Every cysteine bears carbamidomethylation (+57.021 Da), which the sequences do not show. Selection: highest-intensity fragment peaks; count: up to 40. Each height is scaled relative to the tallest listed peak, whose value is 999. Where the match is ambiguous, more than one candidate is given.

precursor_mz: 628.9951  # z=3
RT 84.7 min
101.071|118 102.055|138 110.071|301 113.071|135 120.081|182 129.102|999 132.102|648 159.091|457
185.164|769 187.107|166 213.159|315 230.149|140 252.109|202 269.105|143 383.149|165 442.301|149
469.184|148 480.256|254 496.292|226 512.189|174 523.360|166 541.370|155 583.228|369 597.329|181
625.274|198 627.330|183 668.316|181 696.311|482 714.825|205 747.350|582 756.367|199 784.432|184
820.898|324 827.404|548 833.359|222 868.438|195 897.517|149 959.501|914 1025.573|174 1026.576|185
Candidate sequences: {"VIKTVSSEDVAEMHNIL": 0.99}
Modified residues: none
Elemental formula: C81H137N21O28S
Mass error: -1.5 ppm
Intensity explained: 57%
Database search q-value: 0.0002
Source protein: Phosphatidylinositol 5-phosphate 4-kinase type-2 beta (PIP4K2B, P78356)
Residues: 148-164
Taxon: Homo sapiens
Residues the ladder does not order: V1-I2, K3-T4, S6-D9, H14-N15
Ions assigned: 102.055 -> imm. E | 110.071 -> imm. H | 132.102 -> y1 | 185.164 -> a2 | 187.107 -> int(VS) | 213.159 -> b2 | 230.149 -> int(KT) | 252.109 -> int(HN) | 269.105 -> int(MH) | 383.149 -> int(MHN) | 442.301 -> b4 | 469.184 -> int(AEMH) | 480.256 -> b9++ | 496.292 -> y4 | 512.189 -> int(EMHN) | 523.360 -> b5-H2O | 541.370 -> b5 | 627.330 -> y5 | 756.367 -> y6 | 820.898 -> b15++ | 827.404 -> y7 | 868.438 -> b16-H2O++ | 959.501 -> b9

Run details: Organism(s): Homo sapiens. Conditions of this sample: material: prefrontal cortex, sarkosyl-insoluble filament extract; clinical group: FTLD-TDP type C; extract: sarkosyl-insoluble, chymotrypsin digest; fraction: 4. Digestion of the proteins employed chymotrypsin. The peptide ions were fragmented by HCD; the mass spectrometer was Q Exactive Plus.